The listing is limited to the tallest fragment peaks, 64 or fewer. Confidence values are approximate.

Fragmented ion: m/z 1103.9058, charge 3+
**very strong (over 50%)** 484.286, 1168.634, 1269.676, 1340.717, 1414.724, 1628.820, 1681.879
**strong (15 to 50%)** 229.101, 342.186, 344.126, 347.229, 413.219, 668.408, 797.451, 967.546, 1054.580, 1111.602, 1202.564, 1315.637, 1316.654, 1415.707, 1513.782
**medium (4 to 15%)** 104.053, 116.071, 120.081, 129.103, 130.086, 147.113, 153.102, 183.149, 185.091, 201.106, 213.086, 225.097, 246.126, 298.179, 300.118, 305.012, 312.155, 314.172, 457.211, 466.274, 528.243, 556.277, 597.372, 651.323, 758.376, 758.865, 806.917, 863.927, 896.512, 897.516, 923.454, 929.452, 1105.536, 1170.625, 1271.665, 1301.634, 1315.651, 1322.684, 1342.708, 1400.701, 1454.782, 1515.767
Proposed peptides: {"LPSDVEEREFIVVDPMLATGGSAVEAIHSLK": 0.99}
Precursor error: -0.2 ppm
Explained intensity: 81%
Bonds covered: 19 of 30
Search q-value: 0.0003
Protein's organism: Bacillus subtilis
Observed mass: 3308.696 Da
Residues whose order the peaks leave open: L1-S3, D4-F10, P15-L17, S29-L30
Identified fragments:
ion	m/z
imm(M)	104.053
imm(F)	120.081
y1-H2O	129.103
y1-NH3	130.086
y1	147.113
a2	183.149
internal-PS	185.091
internal-PM-CO	201.106
internal-DP	213.086
internal-HS	225.097
internal-PM	229.101
b3	298.179
internal-PSD	300.118
internal-VDP	312.155
internal-VVD	314.172
internal-PML	342.186
internal-DPM	344.126
y3	347.229
internal-PMLA	413.219
internal-DPML	457.211
y4-H2O	466.274
y4	484.286
y5	597.372
y6	668.408
y7	797.451
y8	896.512
y8 isotope	897.516
y9	967.546
y10	1054.580
y11	1111.602
y12	1168.634
b10	1202.564
y13	1269.676
b11	1315.651
y14-H2O	1322.684
y14	1340.717
b12	1414.724
b13	1513.782
b14	1628.820
y17	1681.879

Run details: Species: Bacillus subtilis subsp. subtilis str. 168. Recorded for this sample: strain: 168. Peptides were generated by digestion with trypsin. Instrument | Q Exactive.